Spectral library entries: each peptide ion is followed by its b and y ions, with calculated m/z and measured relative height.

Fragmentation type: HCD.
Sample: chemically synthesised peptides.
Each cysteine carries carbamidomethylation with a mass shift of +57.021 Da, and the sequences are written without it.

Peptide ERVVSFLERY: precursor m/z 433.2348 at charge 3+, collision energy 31
  286.151 ... 21 <b2>
  290.658 ... 15 <y4++>
  338.182 ... 16 <y2>
  385.219 ... 14 <b3>
  467.225 ... 67 <y3>
  484.288 ... 16 <b4>
  571.320 ... 36 <b5>
  580.309 ... 100 <y4>
  718.388 ... 29 <b6>
  727.377 ... 23 <y5>
  814.409 ... 13 <y6>

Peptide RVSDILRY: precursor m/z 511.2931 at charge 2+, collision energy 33
  182.081 ... 22 <y1>
  420.756 ... 44 <b7++>
  458.236 ... 100 <b4>
  564.350 ... 78 <y4>
  571.320 ... 44 <b5>
  684.404 ... 33 <b6>
  766.409 ... 22 <y6>
  865.478 ... 22 <y7>

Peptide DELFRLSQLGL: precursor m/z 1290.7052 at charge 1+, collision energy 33
  189.123 ... 2 <y2>
  245.077 ... 21 <b2>
  302.207 ... 3 <y3>
  358.161 ... 34 <b3>
  430.266 ... 3 <y4>
  505.229 ... 13 <b4>
  517.298 ... 1 <y5>
  630.382 ... 2 <y6>
  661.330 ... 29 <b5>
  774.414 ... 7 <b6>
  786.483 ... 7 <y7>
  861.446 ... 9 <b7>
  933.552 ... 9 <y8>
  989.505 ... 8 <b8>
  1046.636 ... 41 <y9>
  1102.589 ... 5 <b9>
  1159.611 ... 9 <b10>
  1175.678 ... 100 <y10>